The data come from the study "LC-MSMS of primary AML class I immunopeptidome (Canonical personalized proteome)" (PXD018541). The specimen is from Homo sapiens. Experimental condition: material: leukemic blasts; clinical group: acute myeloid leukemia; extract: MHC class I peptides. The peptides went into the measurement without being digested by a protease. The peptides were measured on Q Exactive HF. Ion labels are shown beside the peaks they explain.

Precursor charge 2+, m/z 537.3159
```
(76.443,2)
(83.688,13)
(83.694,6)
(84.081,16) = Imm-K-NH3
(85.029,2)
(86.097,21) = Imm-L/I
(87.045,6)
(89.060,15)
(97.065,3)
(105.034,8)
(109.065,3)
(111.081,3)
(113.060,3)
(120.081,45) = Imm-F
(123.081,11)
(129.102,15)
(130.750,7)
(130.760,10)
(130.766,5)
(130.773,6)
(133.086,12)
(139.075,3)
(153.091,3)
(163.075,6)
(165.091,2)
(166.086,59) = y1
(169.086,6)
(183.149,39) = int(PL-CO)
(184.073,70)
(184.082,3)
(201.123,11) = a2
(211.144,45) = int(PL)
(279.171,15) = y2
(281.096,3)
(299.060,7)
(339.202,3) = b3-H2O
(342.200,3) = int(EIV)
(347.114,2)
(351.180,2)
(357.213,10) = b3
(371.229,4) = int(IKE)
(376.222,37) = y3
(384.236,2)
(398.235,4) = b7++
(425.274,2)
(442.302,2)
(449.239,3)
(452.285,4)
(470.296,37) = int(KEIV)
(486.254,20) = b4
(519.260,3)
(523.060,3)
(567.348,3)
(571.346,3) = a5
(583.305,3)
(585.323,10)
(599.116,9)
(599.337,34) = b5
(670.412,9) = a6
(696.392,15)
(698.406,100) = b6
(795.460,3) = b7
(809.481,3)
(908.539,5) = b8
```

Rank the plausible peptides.
DIKEIVPLF [0.99]

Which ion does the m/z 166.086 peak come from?
The m/z 166.086 peak is y1, meaning the last residue (F), charge 1+.